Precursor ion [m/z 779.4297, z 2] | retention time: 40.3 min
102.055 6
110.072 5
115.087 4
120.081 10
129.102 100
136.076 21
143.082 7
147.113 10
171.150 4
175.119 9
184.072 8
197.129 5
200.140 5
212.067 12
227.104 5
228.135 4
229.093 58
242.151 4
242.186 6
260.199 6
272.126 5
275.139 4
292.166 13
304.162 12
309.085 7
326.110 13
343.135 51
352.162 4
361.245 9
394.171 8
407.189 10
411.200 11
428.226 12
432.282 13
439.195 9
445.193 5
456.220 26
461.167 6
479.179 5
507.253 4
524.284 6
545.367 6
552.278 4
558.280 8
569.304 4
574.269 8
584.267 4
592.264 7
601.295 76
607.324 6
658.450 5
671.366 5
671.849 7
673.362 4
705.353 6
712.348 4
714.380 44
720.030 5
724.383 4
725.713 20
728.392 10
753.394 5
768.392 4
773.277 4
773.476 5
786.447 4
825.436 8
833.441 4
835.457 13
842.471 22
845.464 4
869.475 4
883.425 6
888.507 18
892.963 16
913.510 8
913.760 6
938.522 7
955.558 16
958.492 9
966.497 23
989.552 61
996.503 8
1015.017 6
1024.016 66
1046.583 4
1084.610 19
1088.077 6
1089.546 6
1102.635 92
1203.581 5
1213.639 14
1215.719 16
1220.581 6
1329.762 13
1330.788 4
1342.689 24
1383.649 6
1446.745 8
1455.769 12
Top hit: NNNILTDDLIATIK [almost certain]
Molecular formula: C67H116N18O24 | Monoisotopic mass: 1556.8410 Da | Explained intensity: 42% | Bonds covered: 12 of 13 | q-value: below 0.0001 | Protein's organism: Cellulophaga lytica
Fragment matches:
y1-H2O: 129.10
y1: 147.11
b2-NH3: 212.07
b2: 229.09
y2-H2O: 242.19
y2: 260.20
b3-NH3: 326.11
b3: 343.14
y3: 361.25
a4: 428.23
y4: 432.28
b4-NH3: 439.20
internal LTDD: 445.19
b4: 456.22
y5: 545.37
b5-NH3: 552.28
b5: 569.30
y6: 658.45
y7: 773.48
y8: 888.51
y9: 989.55
y10: 1102.64
y11: 1215.72
y12: 1329.76

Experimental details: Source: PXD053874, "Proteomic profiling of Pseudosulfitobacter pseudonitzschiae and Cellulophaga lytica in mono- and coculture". The study covers Cellulophaga lytica and Pseudosulfitobacter pseudonitzschiae. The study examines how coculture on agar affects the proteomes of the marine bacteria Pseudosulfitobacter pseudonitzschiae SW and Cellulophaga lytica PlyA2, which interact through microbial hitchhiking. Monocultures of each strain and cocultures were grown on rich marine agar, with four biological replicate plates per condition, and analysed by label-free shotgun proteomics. The digesting enzyme was trypsin. Acquisition: HCD on Orbitrap Exploris 480.